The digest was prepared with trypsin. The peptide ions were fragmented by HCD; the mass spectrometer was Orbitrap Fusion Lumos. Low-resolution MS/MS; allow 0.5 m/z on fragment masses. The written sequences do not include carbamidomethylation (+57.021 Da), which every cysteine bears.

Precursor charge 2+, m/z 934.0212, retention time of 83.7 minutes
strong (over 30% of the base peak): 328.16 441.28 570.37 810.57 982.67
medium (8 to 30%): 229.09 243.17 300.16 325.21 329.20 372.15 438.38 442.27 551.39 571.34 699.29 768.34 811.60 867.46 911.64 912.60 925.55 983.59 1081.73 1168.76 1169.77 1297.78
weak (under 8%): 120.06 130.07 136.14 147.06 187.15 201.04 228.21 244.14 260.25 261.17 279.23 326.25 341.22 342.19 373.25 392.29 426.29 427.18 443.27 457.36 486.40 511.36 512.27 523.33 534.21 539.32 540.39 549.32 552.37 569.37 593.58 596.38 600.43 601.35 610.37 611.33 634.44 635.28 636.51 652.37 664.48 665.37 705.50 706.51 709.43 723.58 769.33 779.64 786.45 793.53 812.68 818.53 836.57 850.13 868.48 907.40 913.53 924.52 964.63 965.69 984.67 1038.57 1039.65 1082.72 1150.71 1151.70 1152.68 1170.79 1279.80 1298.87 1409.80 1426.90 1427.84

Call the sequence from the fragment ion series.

The precursor's neutral mass is 1866.028 Da, given m/z 934.0212 and charge 2+.

Stepping through the y ions from the C-terminus, beginning from water plus a proton (19.018):
y1 147.06: +128.04 = K/Q
y2 260.25: +113.19 = L/I
y4 486.40: +226.15 = a gap, perhaps E + P, or L/I + L/I
y5 600.43: +114.03 = N
y7 810.57: +210.14 = a gap, perhaps L/I + P
y8 911.64: +101.07 = T
y9 982.67: +71.03 = A
y10 1081.73: +99.06 = V
y11 1168.76: +87.03 = S
y12 1297.78: +129.02 = E
y13 1426.90: +129.12 = E
Going from the last y ion to the whole peptide (MH+): 440.14 = a stretch of undetermined residues

For the b series, read from the N-terminus and start from a proton (1.007):
b2 229.09: +228.08 = a gap, perhaps D + L/I, or E + V, or M + P, or N + N
b3 328.16: +99.07 = V
b4 441.28: +113.12 = L/I
b5 570.37: +129.09 = E
b6 699.29: +128.92 = E
b7 786.45: +87.16 = S

So far the sequence reads [228.08]VLEESVAT[210.14]N[226.15]L(K/Q), with masses in place of the unread parts. Leu and Ile weigh the same, so both are written L.

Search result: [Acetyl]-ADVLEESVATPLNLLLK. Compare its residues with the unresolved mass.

The gap of 228.08 is [Acetyl]-AD, calculated 228.075.
The gap of 210.14 is PL, calculated 210.137.
The gap of 226.15 is LL, calculated 226.168.
The whole peptide comes to 1866.035 Da, against 1866.028 measured.

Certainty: 0.99
Peak labels: 147.06 y1 | 201.04 a2 | 229.09 b2 | 243.17 y2-NH3 | 260.25 y2 | 300.16 a3 | 328.16 b3 | 441.28 b4 | 442.27 b4 M+1 | 486.40 y4 | 570.37 b5 | 571.34 b5 M+1 | 600.43 y5 | 699.29 b6 | 768.34 b7-H2O | 769.33 b7-H2O M+1 | 786.45 b7 | 793.53 y7-NH3 | 810.57 y7 | 811.60 y7 M+1 | 867.46 b8-H2O | 868.48 b8-H2O M+1 | 911.64 y8 | 912.60 y8 M+1 | 964.63 y9-H2O | 982.67 y9 | 983.59 y9 M+1 | 1081.73 y10 | 1082.72 y10 M+1 | 1150.71 y11-H2O | 1151.70 y11-NH3 | 1152.68 y11-NH3 M+1 | 1168.76 y11 | 1169.77 y11 M+1 | 1279.80 y12-H2O | 1297.78 y12 | 1298.87 y12 M+1 | 1409.80 y13-NH3 | 1426.90 y13 | 1427.84 y13 M+1